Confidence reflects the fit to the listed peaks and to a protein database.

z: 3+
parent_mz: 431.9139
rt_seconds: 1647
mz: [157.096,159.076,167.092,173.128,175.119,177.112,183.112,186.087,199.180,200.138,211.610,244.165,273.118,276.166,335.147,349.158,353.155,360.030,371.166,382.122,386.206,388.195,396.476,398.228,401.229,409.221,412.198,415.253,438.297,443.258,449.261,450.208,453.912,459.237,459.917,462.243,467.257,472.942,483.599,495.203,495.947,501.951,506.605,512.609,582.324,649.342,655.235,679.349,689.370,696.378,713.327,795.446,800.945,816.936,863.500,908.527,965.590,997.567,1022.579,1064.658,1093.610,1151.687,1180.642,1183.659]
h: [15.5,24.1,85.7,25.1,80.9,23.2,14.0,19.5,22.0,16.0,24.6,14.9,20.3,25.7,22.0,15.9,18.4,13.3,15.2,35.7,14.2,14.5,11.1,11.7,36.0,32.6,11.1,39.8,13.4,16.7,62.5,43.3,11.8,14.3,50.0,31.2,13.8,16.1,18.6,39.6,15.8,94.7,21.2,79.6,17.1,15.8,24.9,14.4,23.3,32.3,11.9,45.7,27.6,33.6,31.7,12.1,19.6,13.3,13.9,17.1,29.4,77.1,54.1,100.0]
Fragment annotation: 173.13 (a2), 183.11 (b2-H2O), 244.17 (a3), 386.21 (b4), 398.23 (y6^2+), 679.35 (y5-NH3), 696.38 (y5), 795.45 (y6), 908.53 (y7), 1022.58 (y8), 1093.61 (y9), 1180.64 (y10)
ID: LSANIVNH(cam)QLK (prob. 0.70)
Neutral mass: 1292.720 Da

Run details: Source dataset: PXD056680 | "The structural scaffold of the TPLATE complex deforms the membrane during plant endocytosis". The sample was taken from Arabidopsis thaliana. Peptides were produced with trypsin as the protease. MS2 fragmentation method: HCD.